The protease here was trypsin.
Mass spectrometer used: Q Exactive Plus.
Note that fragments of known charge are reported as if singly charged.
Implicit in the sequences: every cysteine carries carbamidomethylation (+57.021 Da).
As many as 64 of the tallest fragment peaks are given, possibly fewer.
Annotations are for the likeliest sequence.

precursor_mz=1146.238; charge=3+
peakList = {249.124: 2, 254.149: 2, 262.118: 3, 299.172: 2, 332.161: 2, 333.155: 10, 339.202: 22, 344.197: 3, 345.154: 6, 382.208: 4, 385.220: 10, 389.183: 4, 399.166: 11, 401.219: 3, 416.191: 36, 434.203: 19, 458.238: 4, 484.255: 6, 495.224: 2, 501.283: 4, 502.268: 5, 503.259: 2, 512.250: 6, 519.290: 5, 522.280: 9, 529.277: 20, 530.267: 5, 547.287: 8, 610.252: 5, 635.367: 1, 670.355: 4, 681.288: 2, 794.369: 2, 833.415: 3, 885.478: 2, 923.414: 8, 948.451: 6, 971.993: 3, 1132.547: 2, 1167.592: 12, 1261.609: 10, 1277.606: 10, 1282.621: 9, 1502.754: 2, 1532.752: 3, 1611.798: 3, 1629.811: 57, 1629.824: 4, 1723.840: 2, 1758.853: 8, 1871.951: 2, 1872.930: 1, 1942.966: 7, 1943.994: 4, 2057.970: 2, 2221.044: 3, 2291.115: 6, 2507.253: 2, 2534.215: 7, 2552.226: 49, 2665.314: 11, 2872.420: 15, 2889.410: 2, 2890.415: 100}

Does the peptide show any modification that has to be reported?
None to report.

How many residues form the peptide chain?
It contains 30 residues.

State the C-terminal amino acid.
That is lysine (K).

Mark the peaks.
y3 +HTK (385.220); y4 +H (522.280); y5 +I (635.367); y6²⁺ +Q (382.208); y10 (1167.592); y11 +D (1282.621); y13 +HI (1532.752); y14 +P (1629.811); y15 +E (1758.853); y16 +L (1871.951); y17 +A (1942.966); y17²⁺ (971.993); y19 +YD (2221.044); y22 +PYA (2552.226); y23 +L (2665.314); y25 +PQ (2890.415); b3 +ANF (333.155); b4 +T (434.203); b5 +L (547.287); b8 +PQL (885.478); y14-H2O (1611.798); y22-H2O (2534.215); y25-H2O (2872.420); b4-H2O (416.191); b5-H2O (529.277); b5-NH3 (530.267); a5 (519.290); int(FT) (249.124); int(NF) (262.118); int(PYA) (332.161); int(LPQ) (339.202); int(PYAY) (495.224); int(QLPY) (502.268); int(PYAYD) (610.252); int(PQLPYA) (670.355); int(PYAYDA) (681.288)

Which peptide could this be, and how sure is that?
  ANFTLPQLPYAYDALEPHIDATTMQIHHTK, very strong, 99%

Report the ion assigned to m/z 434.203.
Identity of m/z 434.203: b4 - the first 4 residues (ANFT), charge 1+.